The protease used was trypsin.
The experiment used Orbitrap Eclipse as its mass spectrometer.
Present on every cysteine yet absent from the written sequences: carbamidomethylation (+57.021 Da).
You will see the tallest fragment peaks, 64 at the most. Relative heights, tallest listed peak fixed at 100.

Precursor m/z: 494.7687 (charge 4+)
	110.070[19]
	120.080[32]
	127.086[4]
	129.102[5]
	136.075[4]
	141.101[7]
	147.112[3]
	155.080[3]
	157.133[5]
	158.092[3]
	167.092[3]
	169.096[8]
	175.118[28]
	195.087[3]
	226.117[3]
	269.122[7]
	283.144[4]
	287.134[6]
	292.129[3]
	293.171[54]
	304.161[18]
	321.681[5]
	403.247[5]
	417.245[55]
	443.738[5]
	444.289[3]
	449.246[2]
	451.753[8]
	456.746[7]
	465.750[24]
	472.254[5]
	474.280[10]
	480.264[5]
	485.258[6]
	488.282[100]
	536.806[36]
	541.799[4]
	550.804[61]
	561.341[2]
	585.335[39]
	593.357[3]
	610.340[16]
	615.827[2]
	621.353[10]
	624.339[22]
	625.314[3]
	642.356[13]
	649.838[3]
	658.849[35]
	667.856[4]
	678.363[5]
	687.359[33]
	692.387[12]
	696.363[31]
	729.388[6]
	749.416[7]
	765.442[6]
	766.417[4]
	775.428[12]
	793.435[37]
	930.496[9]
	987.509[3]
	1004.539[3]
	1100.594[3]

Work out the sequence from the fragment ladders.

The precursor at m/z 494.7687, charge 4+, has a neutral mass of 1975.046 Da.

For the y series, read from the C-terminus and start from water plus a proton (19.018):
y1 175.118: +156.100 = R
y2 304.161: +129.043 = E
y3 417.245: +113.084 = L/I
y4 488.282: +71.037 = A
y5 585.335: +97.053 = P
y6 642.356: +57.021 = G
y7 729.388: +87.032 = S
From: last y ion; to: whole peptide (MH+); difference: 1246.66 = a stretch of undetermined residues

b series read N-terminus first; origin at a proton (1.007):
b(n) 403.247: +402.240 = a stretch of undetermined residues
b(n) 474.280: +71.033 = A
b(n) 621.353: +147.073 = F
b(n) 692.387: +71.034 = A
b(n) 793.435: +101.048 = T
b(n) 930.496: +137.061 = H
b(n) 987.509: +57.013 = G
b(n) 1100.594: +113.085 = L/I

Across the two ladders, b 1100.594 to the complement of y 729.388: 147.08 = F

Putting the steps together: [gap 402.240]AFATHGLFSGPALER. This is not a full sequence. L is written for L/I.

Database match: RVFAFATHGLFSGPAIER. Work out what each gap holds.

402.240 = RVF (calculated 402.238)
Whole peptide: calculated 1975.043 Da, measured 1975.046.

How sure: 0.99
Assignments:
* 488.28 = y4
* 550.80 = b10^2+
* 417.25 = y3
* 293.17 = y5^2+
* 585.34 = y5
* 793.44 = b7
* 658.85 = b12-18^2+
* 687.36 = b13-18^2+
* 120.08 = b2-17^2+
* 696.36 = b13^2+
* 175.12 = y1
* 465.75 = b8^2+
* 624.34 = b11^2+
* 110.07 = imm(H)
* 304.16 = y2
* 642.36 = y6
* 692.39 = b6
* 775.43 = b7-18
* 621.35 = b5
* 474.28 = b4
* 930.50 = b8
* 169.10 = internal PA
* 456.75 = b8-18^2+
* 141.10 = internal PA-28
* 485.26 = b9-18^2+
* 287.13 = y2-17
* 765.44 = a7
* 729.39 = y7
* 321.68 = y6^2+
* 403.25 = b3
* 541.80 = b10-18^2+
* 667.86 = b12^2+
* 127.09 = internal GP-28
* 195.09 = internal HG
* 292.13 = internal FSG
* 158.09 = y1-17
* 226.12 = internal GPA
* 155.08 = internal GP
* 1100.59 = b10
* 987.51 = b9
* 167.09 = internal HG-28
* 593.36 = a5
* 615.83 = b11-17^2+